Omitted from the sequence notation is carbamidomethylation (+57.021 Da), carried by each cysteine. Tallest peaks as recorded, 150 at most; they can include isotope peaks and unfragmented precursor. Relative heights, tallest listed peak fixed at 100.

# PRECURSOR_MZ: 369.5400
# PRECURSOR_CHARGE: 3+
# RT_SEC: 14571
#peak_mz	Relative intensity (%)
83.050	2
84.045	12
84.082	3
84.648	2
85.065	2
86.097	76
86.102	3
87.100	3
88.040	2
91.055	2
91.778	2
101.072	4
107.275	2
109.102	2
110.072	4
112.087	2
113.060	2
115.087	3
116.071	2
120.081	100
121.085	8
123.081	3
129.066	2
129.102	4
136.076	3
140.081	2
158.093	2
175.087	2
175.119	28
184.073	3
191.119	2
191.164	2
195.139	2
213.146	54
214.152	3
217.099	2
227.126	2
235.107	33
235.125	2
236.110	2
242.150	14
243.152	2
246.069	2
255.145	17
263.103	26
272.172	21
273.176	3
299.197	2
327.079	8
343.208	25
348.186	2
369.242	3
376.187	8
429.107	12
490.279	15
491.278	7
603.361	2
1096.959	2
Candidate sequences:
#1 DFLQLFAPR (0.99)
Chemical formula: C53H79N13O13; Monoisotopic mass: 1105.5920 Da; Precursor mass error: +5.5 ppm; Explained intensity: 74%; Taxon: Homo sapiens; Order taken from the database: D1-F2
Marked peaks: immonium Q-17 at 84.045, immonium L/I at 86.097, immonium L/I 13C at 87.100, a1 at 88.040, immonium Q at 101.072, immonium R-17 at 112.087, immonium F at 120.081, immonium F 13C at 121.085, y1-17 at 158.093, y1 at 175.119, a2 at 235.107, a2 13C at 236.110, internal LQ at 242.150, internal LQ 13C at 243.152, y2-17 at 255.145, b2 at 263.103, y2 at 272.172, y2 13C at 273.176, y3 at 343.208, b3 at 376.187, y4 at 490.279, y4 13C at 491.278, y5 at 603.361

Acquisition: Sample species: Homo sapiens. Experimental condition: material: eutopic endometrial stromal cells; clinical group: control (no endometriosis); method: SILAC spike-in standard, Q Exactive LC-MS/MS. enzyme=trypsin. Fragment ions were generated by HCD.